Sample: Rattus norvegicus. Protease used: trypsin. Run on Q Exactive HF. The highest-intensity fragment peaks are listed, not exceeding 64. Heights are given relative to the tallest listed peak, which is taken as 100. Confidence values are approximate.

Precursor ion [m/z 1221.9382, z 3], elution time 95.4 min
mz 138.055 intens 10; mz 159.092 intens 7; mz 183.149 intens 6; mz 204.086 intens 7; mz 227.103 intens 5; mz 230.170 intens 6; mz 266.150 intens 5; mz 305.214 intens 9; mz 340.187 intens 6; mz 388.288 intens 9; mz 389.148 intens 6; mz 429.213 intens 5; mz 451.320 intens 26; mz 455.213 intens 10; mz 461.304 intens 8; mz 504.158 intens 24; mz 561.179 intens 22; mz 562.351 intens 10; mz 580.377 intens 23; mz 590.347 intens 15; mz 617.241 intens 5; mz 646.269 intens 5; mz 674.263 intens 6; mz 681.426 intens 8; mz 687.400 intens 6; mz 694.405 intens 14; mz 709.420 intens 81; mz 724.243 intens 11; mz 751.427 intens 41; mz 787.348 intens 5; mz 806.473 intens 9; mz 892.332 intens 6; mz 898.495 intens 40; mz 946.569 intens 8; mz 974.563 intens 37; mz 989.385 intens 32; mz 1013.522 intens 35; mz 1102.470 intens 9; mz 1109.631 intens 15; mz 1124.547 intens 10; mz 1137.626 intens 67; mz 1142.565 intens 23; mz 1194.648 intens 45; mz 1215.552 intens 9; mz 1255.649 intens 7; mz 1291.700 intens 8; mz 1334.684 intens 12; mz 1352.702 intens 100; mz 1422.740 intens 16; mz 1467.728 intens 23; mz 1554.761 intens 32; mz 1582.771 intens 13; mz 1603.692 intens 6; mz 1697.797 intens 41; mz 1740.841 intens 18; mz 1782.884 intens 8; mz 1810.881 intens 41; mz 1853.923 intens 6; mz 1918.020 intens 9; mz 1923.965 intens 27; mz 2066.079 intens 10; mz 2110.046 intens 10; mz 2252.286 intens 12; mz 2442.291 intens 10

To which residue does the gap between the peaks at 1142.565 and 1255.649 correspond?
They sit 113.084 apart, and that matches leucine or isoleucine (L/I) (residue mass 113.084).

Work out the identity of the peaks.
159.092: W immonium
227.103: internal-EP
266.150: internal-PPA
305.214: intact tag
340.187: internal-PLE
389.148: internal-C[+57.0215]DI
429.213: internal-PPAY
451.320: y1
455.213: internal-DPLE
504.158: internal-PMC[+57.0215]D
562.351: y2-H2O
580.377: b2
617.241: internal-PMC[+57.0215]DI
681.426: a3
694.405: y3
709.420: b3
751.427: y4
806.473: b4
898.495: y5
946.569: a6
974.563: b6
1013.522: y6
1109.631: a7
1124.547: y7-H2O
1137.626: b7
1142.565: y7
1194.648: b8
1255.649: y8
1291.700: b9
1334.684: y9-H2O
1352.702: y9
1422.740: b10
1467.728: y10
1554.761: y11
1582.771: b11
1697.797: b12
1740.841: y12
1782.884: a13
1810.881: b13
1853.923: y13
1923.965: b14
2110.046: b15

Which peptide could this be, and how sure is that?
FK[+304.2071]EPPAYGPMC[+57.0215]DILWSDPLEDFGNEK[+304.2071] - 98%

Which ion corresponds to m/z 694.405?
The ion y3 accounts for m/z 694.405: the last 3 residues (NEK), charge 1+.

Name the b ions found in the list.
b2, b3, b4, b6, b7, b8, b9, b10, b11, b12, b13, b14 and b15.

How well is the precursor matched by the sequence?
From the calculated m/z, 1221.9380, an error of +0.1 ppm follows.

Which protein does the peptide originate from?
Protein phosphatase 3 catalytic subunit alpha (Ppp3ca, P63329), residues 218 to 243.